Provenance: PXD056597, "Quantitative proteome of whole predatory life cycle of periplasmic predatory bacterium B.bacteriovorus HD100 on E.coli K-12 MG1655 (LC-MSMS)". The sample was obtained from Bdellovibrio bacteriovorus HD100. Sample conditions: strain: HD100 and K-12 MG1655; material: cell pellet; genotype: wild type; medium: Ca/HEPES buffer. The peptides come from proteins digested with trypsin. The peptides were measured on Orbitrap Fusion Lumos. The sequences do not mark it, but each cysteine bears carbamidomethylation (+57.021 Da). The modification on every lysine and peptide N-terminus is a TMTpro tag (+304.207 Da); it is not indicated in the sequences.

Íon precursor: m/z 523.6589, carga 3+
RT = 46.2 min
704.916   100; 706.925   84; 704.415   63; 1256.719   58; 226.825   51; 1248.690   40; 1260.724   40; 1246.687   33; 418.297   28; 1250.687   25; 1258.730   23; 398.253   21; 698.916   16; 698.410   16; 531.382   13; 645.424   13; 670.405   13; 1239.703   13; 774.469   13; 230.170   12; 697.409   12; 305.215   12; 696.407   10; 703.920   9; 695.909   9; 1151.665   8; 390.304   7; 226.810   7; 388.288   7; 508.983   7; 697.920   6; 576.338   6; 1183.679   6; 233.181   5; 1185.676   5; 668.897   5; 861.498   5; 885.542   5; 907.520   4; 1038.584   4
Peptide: LINESTKR
Posterior probability: 0.99
Could also be: -
PTMs: only the fixed ones
Precursor mass error: +0.4 ppm
Share of listed intensity explained: 17%
Cleavages seen: 5 of 7
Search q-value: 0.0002
Neutral mass: 1567.955 Da
Marked peaks:
intact tag	305.215
a1	390.304
y4++	398.253
b1	418.297
b2	531.382
y7++	576.338
b3	645.424
b4	774.469
b5	861.498
y5-NH3	907.520
y6	1038.584
y7	1151.665